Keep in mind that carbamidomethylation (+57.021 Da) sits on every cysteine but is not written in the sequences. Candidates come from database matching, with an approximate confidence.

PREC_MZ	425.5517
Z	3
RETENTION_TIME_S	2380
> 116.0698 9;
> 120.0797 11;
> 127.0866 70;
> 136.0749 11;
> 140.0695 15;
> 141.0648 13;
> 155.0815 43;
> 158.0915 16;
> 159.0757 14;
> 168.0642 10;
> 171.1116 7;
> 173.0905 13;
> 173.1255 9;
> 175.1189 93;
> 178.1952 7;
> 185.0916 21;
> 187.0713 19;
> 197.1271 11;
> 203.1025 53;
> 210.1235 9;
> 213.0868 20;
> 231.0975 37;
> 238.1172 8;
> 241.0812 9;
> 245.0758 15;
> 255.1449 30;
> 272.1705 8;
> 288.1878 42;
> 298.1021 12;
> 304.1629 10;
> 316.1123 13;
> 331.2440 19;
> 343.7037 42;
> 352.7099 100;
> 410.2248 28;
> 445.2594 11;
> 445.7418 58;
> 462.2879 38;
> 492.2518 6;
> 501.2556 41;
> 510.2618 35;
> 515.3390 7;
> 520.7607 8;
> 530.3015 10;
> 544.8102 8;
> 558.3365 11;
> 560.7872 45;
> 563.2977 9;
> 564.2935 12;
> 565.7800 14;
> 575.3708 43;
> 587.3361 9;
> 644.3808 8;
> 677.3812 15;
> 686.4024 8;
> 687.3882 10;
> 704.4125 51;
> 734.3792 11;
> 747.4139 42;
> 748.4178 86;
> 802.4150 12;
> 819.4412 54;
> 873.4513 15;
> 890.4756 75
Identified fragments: 127.0866 [a2], 155.0815 [b2], 158.0915 [y1-NH3], 159.0757 [AD-CO internal], 175.1189 [y1], 187.0713 [AD internal], 203.1025 [TE-CO internal], 213.0868 [TE-H2O internal], 231.0975 [TE internal], 238.1172 [b3-H2O], 245.0758 [DE internal], 288.1878 [y4++], 298.1021 [EAD-H2O internal], 316.1123 [EAD internal], 331.2440 [y2], 343.7037 [y5-H2O++], 352.7099 [y5++], 410.2248 [y6++], 445.2594 [y3-NH3], 445.7418 [y7++], 462.2879 [y3], 501.2556 [y8-H2O++], 510.2618 [y8++], 530.3015 [ELMK[Dimethyl] internal], 560.7872 [y9++], 575.3708 [y4], 686.4024 [y5-H2O], 687.3882 [y5-NH3], 704.4125 [y5], 802.4150 [y6-NH3], 819.4412 [y6], 873.4513 [y7-NH3], 890.4756 [y7]
Possible identities:
#1 GPTEADELMK[Dimethyl]R, high, 90%
PTMs: dimethylation on K10
Molecular formula: C53H91N15O19S
Matched intensity: 72%
Taxon: Mus musculus
Order not fixed by the main ion series: G1-P2

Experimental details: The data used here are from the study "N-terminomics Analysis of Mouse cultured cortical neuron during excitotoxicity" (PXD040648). In terms of species, the sample is from Mus musculus. The sample was digested using trypsin. The mass spectrometer used was LTQ Orbitrap, with HCD as the fragmentation method.